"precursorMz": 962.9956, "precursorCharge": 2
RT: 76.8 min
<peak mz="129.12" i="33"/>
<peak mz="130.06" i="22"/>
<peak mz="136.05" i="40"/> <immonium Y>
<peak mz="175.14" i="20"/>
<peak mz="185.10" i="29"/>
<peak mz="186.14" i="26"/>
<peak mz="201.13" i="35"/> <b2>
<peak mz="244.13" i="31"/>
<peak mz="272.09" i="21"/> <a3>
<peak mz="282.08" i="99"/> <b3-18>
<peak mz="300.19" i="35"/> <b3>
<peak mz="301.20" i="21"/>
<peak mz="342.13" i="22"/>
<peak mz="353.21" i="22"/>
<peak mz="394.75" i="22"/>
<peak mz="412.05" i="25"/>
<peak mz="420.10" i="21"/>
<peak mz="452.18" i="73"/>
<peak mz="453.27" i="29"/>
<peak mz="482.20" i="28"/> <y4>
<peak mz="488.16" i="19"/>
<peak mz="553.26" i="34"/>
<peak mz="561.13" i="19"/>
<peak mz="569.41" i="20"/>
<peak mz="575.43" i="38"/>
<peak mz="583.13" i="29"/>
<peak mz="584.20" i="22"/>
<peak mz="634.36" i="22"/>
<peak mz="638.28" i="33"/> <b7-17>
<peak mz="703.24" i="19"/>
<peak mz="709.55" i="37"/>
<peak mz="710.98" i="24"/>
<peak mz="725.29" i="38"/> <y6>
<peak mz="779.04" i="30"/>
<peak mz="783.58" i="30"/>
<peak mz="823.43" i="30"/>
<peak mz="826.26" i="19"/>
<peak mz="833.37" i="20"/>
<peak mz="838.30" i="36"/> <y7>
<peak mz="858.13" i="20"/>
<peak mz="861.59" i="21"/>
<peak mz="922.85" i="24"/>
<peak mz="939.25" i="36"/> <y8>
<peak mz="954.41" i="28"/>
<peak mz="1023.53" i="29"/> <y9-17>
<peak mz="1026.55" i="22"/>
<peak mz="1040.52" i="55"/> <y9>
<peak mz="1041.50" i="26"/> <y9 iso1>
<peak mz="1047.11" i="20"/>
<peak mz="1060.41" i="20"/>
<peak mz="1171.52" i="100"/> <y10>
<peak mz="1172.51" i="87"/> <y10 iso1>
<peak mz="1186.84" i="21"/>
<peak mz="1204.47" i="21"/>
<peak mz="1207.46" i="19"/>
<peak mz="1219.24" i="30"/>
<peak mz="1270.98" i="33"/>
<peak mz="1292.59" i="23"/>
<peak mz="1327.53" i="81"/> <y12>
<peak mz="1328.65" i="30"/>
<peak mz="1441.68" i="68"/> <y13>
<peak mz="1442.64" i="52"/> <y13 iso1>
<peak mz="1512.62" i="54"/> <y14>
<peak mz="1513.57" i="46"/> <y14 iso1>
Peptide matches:
1. LSVLANGVMTTIQDRYGS - 99%
Mods: none | Theoretical neutral mass: 1923.9724 Da | Intensity explained: 47% | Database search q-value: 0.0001 | Stretches of unproven order: L1-S2, G7-V8, Q13-D14, R15-S18

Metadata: organism=Xenopus laevis. Experimental condition: material: egg extract; extract: biotinylated H3.3 N-terminal tail peptide pull-down, streptavidin beads. The digestion used trypsin. Instrument: Orbitrap Fusion, HCD. Low-resolution MS/MS; allow 0.5 m/z on fragment masses.